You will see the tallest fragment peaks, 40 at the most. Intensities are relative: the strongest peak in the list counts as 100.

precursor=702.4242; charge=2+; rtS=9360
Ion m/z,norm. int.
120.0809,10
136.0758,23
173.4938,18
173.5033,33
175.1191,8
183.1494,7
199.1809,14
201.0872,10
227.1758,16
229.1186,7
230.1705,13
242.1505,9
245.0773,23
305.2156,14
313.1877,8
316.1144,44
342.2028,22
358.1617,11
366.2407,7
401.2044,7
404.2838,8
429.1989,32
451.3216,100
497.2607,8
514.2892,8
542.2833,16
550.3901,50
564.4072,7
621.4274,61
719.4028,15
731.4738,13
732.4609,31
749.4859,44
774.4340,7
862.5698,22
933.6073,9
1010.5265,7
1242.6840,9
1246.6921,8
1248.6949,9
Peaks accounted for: y1 +K(+304.21) 451.32; y2 +V 550.39; y3 +A 621.43; y4 +Q 749.49; y5 +I 862.57; y6 +A 933.61; b2 +LL 227.18; b3 +D 342.20; b5 +EA 542.28; y4-H2O 731.47; y4-NH3 732.46; a2 199.18; a5 514.29; int(EA) 201.09; int(LD) 229.12; int(IQ) 242.15; int(DE) 245.08; int(AIQ) 313.19; int(DEA) 316.11; int(LDE) 358.16; int(LDEA) 429.20; tag ion 305.22
Leading candidate: LLDEAIQAVK(+304.21), near certain
PTMs: a TMTpro tag on K10
Chemical formula: C57[13C]7H111N13[15N]2O19
Precursor error: -1.3 ppm
Bonds covered: 8 of 9
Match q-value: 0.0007
Organism: Mus musculus
Order not fixed by the main ion series: none

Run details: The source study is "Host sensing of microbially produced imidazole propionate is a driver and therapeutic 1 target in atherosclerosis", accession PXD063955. The sample was obtained from Mus musculus. Cleaved with trypsin. Fragmentation by HCD; spectra measured on Orbitrap Fusion.